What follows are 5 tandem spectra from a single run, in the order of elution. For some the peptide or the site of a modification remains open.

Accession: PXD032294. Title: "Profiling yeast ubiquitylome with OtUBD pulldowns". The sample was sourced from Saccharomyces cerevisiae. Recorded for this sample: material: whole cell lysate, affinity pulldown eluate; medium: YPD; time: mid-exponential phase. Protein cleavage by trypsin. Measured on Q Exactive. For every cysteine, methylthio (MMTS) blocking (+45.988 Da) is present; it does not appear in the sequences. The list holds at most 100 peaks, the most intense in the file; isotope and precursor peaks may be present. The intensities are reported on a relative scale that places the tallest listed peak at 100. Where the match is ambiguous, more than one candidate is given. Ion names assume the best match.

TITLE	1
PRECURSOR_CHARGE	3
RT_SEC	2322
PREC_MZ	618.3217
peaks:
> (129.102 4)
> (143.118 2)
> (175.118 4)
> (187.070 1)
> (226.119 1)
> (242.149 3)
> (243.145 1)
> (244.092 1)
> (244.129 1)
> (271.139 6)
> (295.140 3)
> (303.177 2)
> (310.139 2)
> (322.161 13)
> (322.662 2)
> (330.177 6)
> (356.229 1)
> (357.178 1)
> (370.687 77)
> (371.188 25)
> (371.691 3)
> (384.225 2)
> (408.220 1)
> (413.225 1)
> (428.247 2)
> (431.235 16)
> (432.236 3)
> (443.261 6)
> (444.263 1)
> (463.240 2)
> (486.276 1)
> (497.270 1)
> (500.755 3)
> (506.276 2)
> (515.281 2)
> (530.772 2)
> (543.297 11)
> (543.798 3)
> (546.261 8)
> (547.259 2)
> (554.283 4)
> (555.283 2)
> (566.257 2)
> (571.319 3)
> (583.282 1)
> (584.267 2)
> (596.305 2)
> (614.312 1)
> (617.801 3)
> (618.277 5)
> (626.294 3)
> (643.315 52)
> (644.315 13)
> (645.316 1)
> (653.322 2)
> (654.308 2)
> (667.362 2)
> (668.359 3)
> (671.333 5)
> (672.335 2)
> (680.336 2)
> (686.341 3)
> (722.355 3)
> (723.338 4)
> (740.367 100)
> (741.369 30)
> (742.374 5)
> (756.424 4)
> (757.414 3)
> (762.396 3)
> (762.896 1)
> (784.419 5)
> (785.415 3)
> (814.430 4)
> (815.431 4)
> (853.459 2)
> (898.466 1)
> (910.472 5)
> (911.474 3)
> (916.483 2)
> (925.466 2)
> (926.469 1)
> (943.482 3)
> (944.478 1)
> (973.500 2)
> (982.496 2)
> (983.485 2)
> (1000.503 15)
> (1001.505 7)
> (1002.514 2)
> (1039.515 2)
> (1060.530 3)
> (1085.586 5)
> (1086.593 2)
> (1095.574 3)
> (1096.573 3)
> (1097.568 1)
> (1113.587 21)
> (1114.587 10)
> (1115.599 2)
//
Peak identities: 175.12 = y1, 303.18 = y2, 431.24 = y3, 546.26 = y4, 643.32 = y5, 322.16 = y5++, 740.37 = y6, 370.69 = y6++, 853.46 = y7, 910.47 = y8, 1039.52 = y9, 762.40 = y13++, 330.18 = b2, 443.26 = b3, 571.32 = b4, 686.34 = b5, 943.48 = b7, 1000.50 = b8, 500.76 = b8++, 1113.59 = b9, 413.23 = y3-H2O, 626.29 = y5-NH3, 722.36 = y6-H2O, 723.34 = y6-NH3, 925.47 = b7-H2O, 463.24 = b7-H2O++, 982.50 = b8-H2O, 983.49 = b8-NH3, 1095.57 = b9-H2O, 1085.59 = a9, 187.07 = int(EG), 242.15 = int(IQ), 244.09 = int(QD), 244.13 = int(DK), 310.14 = int(PPD), 356.23 = int(K[GG]I), 357.18 = int(IQD), 428.25 = int(KEGI), 566.26 = int(PPDQQ), 322.66 = y5++ isotope, 371.19 = y6++ isotope, 371.69 = y6++ 2nd isotope, 432.24 = y3 isotope, 444.26 = b3 isotope, 644.32 = y5 isotope, 645.32 = y5 2nd isotope, 741.37 = y6 isotope, 742.37 = y6 2nd isotope, 762.90 = y13++ isotope, 911.47 = y8 isotope, 926.47 = b7-H2O isotope, 944.48 = b7 isotope, 1001.51 = b8 isotope, 1002.51 = b8 2nd isotope, 1086.59 = a9 isotope, 1096.57 = b9-H2O isotope, 1097.57 = b9-H2O 2nd isotope, 1114.59 = b9 isotope, 1115.60 = b9 2nd isotope
First choice: SK[GG]IQDKEGIPPDQQR (confidence 0.90)

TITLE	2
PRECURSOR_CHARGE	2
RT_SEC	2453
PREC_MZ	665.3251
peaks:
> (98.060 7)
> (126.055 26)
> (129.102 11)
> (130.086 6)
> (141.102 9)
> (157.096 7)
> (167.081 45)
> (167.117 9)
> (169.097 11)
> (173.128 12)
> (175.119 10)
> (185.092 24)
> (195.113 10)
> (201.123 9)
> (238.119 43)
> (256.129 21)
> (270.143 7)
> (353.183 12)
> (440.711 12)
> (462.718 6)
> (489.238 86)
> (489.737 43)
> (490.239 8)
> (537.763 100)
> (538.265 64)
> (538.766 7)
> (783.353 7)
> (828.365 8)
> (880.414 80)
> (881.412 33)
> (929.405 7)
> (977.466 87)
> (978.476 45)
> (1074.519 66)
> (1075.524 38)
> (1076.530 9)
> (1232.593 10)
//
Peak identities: 175.12 = y1, 880.41 = y8, 440.71 = y8++, 977.47 = y9, 489.24 = y9++, 1074.52 = y10, 537.76 = y10++, 1232.59 = y12, 185.09 = b2, 256.13 = b3, 353.18 = b4, 167.08 = b2-H2O, 238.12 = b3-H2O, 157.10 = a2, 141.10 = int(AP-CO), 167.12 = int(PP-CO), 169.10 = int(AP), 195.11 = int(PP), 489.74 = y9++ isotope, 490.24 = y9++ 2nd isotope, 538.27 = y10++ isotope, 538.77 = y10++ 2nd isotope, 881.41 = y8 isotope, 978.48 = y9 isotope, 1075.52 = y10 isotope, 1076.53 = y10 2nd isotope
First choice: PSAPPPGYETASR (confidence 0.99)

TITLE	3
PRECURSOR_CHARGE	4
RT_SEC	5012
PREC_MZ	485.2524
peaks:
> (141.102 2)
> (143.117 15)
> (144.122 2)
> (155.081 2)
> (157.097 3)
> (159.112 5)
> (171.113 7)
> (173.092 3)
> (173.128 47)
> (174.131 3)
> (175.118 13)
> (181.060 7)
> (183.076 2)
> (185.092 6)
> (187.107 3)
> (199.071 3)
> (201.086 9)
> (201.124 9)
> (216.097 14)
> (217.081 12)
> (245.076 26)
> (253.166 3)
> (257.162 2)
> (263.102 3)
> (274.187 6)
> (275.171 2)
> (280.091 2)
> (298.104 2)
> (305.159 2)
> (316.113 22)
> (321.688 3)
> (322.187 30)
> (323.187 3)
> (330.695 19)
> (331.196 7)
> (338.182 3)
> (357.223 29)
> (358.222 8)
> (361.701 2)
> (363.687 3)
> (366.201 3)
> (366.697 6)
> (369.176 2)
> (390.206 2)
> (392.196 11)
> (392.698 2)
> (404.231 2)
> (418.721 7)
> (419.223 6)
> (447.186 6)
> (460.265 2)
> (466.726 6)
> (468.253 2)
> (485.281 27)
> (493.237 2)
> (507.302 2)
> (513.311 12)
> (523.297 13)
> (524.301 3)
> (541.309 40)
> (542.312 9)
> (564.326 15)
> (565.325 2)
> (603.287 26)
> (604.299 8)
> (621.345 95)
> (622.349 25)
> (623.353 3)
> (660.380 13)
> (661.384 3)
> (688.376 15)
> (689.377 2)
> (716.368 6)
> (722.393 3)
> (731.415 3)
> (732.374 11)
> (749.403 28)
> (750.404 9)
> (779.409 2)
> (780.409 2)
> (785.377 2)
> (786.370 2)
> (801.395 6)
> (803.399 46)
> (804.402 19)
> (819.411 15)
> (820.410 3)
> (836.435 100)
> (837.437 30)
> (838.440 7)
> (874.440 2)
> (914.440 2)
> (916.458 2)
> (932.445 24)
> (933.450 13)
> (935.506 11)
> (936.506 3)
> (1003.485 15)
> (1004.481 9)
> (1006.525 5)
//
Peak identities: 175.12 = y1, 322.19 = y2, 564.33 = y3, 621.35 = y4, 749.40 = y5, 836.44 = y6, 418.72 = y6++, 935.51 = y7, 468.25 = y7++, 201.12 = b2, 357.22 = b3, 541.31 = b5, 688.38 = b6, 803.40 = b7, 932.45 = b8, 466.73 = b8++, 1003.49 = b9, 305.16 = y2-NH3, 732.37 = y5-NH3, 819.41 = y6-NH3, 523.30 = b5-H2O, 786.37 = b7-NH3, 914.44 = b8-H2O, 493.24 = b9-H2O++, 173.13 = a2, 513.31 = a5, 660.38 = a6, 143.12 = int(AV-CO), 157.10 = int(PS-CO), 159.11 = int(VS-CO), 171.11 = int(AV), 173.09 = int(EA-CO), 183.08 = int(EA-H2O), 185.09 = int(PS), 187.11 = int(VS), 201.09 = int(EA), 216.10 = int(SQ), 217.08 = int(DE-CO), 245.08 = int(DE), 263.10 = int(FD), 298.10 = int(DEA-H2O), 316.11 = int(DEA), 447.19 = int(PSFD), 144.12 = int(AV-CO) isotope, 174.13 = a2 isotope, 323.19 = y2 isotope, 419.22 = y6++ isotope, 524.30 = b5-H2O isotope, 542.31 = b5 isotope, 565.33 = y3 isotope, 622.35 = y4 isotope, 623.35 = y4 2nd isotope, 661.38 = a6 isotope, 689.38 = b6 isotope, 750.40 = y5 isotope, 804.40 = b7 isotope, 820.41 = y6-NH3 isotope, 837.44 = y6 isotope, 838.44 = y6 2nd isotope, 933.45 = b8 isotope, 936.51 = y7 isotope, 1004.48 = b9 isotope
First choice: SLRPSFDEAVSQGK[GG]FR (confidence 0.90)

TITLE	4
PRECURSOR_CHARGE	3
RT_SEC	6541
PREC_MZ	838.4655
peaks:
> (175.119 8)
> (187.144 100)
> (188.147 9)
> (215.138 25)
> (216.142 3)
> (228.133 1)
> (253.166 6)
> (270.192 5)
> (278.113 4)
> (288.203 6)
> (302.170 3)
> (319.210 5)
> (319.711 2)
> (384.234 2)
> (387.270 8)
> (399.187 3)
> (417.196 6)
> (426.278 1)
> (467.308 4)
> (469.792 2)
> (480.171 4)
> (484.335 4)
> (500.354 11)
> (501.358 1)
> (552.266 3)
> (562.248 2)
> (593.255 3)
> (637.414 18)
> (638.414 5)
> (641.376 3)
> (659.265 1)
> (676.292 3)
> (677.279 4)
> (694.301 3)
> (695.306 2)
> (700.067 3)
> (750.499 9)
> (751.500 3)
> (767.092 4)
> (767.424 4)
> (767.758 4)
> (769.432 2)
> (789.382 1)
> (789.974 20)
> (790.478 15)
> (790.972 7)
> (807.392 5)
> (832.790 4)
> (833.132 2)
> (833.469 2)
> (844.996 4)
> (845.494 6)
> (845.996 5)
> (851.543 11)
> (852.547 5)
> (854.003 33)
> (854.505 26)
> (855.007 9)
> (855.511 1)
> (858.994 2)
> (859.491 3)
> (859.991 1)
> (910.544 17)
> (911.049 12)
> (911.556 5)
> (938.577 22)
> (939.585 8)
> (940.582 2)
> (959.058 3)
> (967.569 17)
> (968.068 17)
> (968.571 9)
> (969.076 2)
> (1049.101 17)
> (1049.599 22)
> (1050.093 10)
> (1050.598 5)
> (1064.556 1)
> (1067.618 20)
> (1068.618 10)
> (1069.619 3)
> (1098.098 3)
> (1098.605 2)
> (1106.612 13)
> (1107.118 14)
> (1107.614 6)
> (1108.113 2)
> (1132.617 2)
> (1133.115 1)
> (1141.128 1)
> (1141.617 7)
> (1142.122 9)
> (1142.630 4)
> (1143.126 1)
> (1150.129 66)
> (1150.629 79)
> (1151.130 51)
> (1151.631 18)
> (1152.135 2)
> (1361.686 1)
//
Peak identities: 175.12 = y1, 288.20 = y2, 789.97 = y12++, 854.00 = y13++, 910.54 = y14++, 967.57 = y15++, 1049.10 = y16++, 1106.61 = y17++, 1150.13 = y18++, 767.09 = y18+++, 215.14 = b2, 302.17 = b3, 417.20 = b4, 694.30 = b6, 807.39 = b7, 270.19 = y2-H2O, 845.00 = y13-H2O++, 845.49 = y13-NH3++, 959.06 = y15-NH3++, 1098.10 = y17-NH3++, 1141.13 = y18-H2O++, 1141.62 = y18-NH3++, 399.19 = b4-H2O, 562.25 = b5-H2O, 676.29 = b6-H2O, 677.28 = b6-NH3, 789.38 = b7-H2O, 187.14 = a2, 832.79 = p-NH3+++, 228.13 = int(NI), 278.11 = int(YN), 480.17 = int(SDYN), 188.15 = a2 isotope, 216.14 = b2 isotope, 695.31 = b6 isotope, 767.42 = y18+++ isotope, 767.76 = y18+++ 2nd isotope, 790.48 = y12++ isotope, 790.97 = y12++ 2nd isotope, 833.13 = p-NH3+++ isotope, 833.47 = p-NH3+++ 2nd isotope, 846.00 = y13-NH3++ isotope, 854.51 = y13++ isotope, 855.01 = y13++ 2nd isotope, 855.51 = y13++ 3rd isotope, 911.05 = y14++ isotope, 911.56 = y14++ 2nd isotope, 968.07 = y15++ isotope, 968.57 = y15++ 2nd isotope, 969.08 = y15++ 3rd isotope, 1049.60 = y16++ isotope, 1050.09 = y16++ 2nd isotope, 1050.60 = y16++ 3rd isotope, 1098.61 = y17-NH3++ isotope, 1107.12 = y17++ isotope, 1107.61 = y17++ 2nd isotope, 1108.11 = y17++ 3rd isotope, 1142.12 = y18-NH3++ isotope, 1142.63 = y18-NH3++ 2nd isotope, 1143.13 = y18-NH3++ 3rd isotope, 1150.63 = y18++ isotope, 1151.13 = y18++ 2nd isotope, 1151.63 = y18++ 3rd isotope
First choice: TLSDYNIQK[GG]ESTLHLVLRLR (confidence 0.40)

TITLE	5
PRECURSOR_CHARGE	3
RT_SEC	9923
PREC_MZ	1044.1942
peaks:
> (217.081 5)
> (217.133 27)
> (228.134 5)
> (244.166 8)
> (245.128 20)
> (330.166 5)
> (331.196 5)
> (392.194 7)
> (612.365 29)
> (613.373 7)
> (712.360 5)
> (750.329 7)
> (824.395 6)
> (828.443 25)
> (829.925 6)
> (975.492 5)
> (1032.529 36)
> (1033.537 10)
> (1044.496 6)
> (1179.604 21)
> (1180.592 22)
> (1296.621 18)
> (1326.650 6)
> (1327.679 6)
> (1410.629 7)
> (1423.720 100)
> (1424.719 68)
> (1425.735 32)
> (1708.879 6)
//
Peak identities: 244.17 = y2, 331.20 = y3, 612.37 = y6, 828.44 = y8, 975.49 = y9, 1032.53 = y10, 1179.60 = y11, 1326.65 = y12, 1423.72 = y13, 712.36 = y13++, 217.08 = b2, 330.17 = b3, 750.33 = b6, 1296.62 = b11, 1410.63 = b12, 1327.68 = y24-H2O++, 217.13 = int(PF-CO), 228.13 = int(NL), 245.13 = int(PF), 392.19 = int(PFF), 613.37 = y6 isotope, 1033.54 = y10 isotope, 1424.72 = y13 isotope
First choice: TDIEQYKN[Deamidated]GFVNLALPFFGFSEPIASPK (confidence 0.85)